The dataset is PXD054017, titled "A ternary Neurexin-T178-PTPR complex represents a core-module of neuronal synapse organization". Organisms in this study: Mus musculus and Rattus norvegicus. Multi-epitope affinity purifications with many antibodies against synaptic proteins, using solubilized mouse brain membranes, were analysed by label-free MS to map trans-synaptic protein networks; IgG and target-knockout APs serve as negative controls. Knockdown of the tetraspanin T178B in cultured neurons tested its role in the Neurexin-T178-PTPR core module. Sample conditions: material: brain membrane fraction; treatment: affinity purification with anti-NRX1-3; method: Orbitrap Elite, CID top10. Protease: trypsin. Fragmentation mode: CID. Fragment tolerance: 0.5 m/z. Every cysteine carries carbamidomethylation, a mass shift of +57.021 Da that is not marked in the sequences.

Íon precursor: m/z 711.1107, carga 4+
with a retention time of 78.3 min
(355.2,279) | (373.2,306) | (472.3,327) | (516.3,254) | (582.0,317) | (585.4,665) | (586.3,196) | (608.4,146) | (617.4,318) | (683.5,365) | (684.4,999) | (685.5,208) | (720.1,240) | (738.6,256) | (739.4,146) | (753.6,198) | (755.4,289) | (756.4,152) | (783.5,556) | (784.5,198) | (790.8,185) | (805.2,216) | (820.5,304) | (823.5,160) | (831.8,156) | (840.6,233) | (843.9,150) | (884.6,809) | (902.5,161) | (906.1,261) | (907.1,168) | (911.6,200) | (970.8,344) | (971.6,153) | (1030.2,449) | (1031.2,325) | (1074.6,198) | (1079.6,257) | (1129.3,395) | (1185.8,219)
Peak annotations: y(3)-H2O (355.2) | y(3) (373.2) | y(4) (472.3) | b(8)(2+) (516.3) | b(9)(2+) (582.0) | y(5) (585.4) | y(5) isotope (586.3) | b(10)(2+) (617.4) | y(11)(2+) (683.5) | y(6) (684.4) | y(6) isotope (685.5) | b(12)(2+) or y(12)-H2O(2+) (738.6) | b(6) (755.4) | b(6) isotope (756.4) | y(7) (783.5) | y(7) isotope (784.5) | y(13)(2+) (805.2) | b(13)(2+) (820.5) | y(14)(2+) (840.6) | b(14)(2+) (884.6) | b(7) (902.5) | y(15)(2+) (906.1) | y(8) (911.6) | y(16)(2+) (970.8) | b(16)(2+) (1030.2) | y(9) (1074.6) | b(17)(2+) (1079.6) | b(18)(2+) (1129.3) | b(19)(2+) (1185.8)
Proposed peptides:
1. ERLDQLFEMADQYQYQVVLVEPK - firm, 99%
Molecular formula: C128H197N31O40S
Theoretical neutral mass: 2840.4055 Da
Precursor mass error: +2.9 ppm
Precursor neutral mass: 2840.414 Da
Order taken from the database: E1-L6, D11-Q12, E21-K23